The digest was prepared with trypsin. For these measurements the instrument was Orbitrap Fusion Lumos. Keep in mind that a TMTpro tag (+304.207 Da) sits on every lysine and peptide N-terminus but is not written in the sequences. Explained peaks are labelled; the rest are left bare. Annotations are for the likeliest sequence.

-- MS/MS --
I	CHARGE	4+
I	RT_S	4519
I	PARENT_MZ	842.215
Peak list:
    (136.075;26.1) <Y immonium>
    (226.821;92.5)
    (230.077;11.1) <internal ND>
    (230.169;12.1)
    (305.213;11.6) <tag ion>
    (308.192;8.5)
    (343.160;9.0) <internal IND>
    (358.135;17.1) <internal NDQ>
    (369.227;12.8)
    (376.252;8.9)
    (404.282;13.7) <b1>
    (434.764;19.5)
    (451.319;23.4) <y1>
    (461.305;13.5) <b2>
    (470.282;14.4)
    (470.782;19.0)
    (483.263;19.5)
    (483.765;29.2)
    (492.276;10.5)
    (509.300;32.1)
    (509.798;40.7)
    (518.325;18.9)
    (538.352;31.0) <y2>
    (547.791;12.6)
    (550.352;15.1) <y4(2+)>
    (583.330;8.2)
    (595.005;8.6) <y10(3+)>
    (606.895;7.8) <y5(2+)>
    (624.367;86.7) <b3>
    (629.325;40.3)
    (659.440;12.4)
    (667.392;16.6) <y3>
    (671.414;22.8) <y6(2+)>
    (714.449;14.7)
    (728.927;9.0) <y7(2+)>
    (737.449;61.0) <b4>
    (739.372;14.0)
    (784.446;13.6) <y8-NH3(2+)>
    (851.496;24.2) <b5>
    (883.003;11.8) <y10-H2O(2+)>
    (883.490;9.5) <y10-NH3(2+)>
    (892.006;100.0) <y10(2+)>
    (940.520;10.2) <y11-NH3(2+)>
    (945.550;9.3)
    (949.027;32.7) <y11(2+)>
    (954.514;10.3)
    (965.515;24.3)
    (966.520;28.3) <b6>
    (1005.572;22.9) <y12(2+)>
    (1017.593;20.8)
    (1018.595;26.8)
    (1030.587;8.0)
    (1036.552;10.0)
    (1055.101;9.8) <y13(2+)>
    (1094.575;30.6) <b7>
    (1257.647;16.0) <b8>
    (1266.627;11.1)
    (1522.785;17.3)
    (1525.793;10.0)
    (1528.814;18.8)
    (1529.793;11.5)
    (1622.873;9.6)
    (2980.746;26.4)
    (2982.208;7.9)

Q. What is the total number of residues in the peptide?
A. 21 residues.

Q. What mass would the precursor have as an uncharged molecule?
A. First m/z − 1.00728, then × 4: 3364.831 Da.

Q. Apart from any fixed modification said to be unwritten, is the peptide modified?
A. No modification to report.

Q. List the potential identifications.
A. VGYINDQYVLNPTQDELKESK [99%]

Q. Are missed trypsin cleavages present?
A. Count: 1. Location: after K18.

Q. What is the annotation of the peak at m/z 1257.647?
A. m/z 1257.647 represents b8, namely the first 8 residues (VGYINDQY), charge 1+.

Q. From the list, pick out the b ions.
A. b1, b2, b3, b4, b5, b6, b7 and b8.

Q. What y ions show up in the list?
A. y1, y2, y3, y4, y5, y6, y7, y10, y11, y12 and y13.